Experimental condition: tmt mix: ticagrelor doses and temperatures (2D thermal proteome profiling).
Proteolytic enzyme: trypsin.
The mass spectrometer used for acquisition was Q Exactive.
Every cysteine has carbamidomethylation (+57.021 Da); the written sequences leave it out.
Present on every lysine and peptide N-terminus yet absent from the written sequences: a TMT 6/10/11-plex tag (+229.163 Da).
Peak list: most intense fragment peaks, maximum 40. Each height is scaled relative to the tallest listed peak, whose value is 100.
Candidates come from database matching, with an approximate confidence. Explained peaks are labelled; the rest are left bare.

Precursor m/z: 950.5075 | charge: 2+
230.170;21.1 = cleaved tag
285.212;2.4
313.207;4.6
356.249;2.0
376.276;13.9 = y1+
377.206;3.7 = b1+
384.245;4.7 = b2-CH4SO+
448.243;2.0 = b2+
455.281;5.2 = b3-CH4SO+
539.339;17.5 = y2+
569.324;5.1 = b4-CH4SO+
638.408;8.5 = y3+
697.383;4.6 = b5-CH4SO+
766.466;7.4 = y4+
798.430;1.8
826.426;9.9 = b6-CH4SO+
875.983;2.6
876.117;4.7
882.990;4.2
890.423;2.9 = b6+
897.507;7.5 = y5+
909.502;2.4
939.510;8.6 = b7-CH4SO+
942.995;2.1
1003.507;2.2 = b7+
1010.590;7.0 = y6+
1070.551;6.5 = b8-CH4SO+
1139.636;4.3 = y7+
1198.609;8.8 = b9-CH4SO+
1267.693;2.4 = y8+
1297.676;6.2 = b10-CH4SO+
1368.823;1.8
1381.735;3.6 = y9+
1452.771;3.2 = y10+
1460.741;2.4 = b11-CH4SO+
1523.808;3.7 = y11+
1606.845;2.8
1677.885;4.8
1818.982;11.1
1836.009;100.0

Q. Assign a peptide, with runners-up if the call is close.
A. M[+15.9949]AANQELMQVYK
Reliability: 99%

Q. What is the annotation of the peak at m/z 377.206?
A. m/z: 377.206 | Ion: b1+ | Description: the first residue (M), charge 1+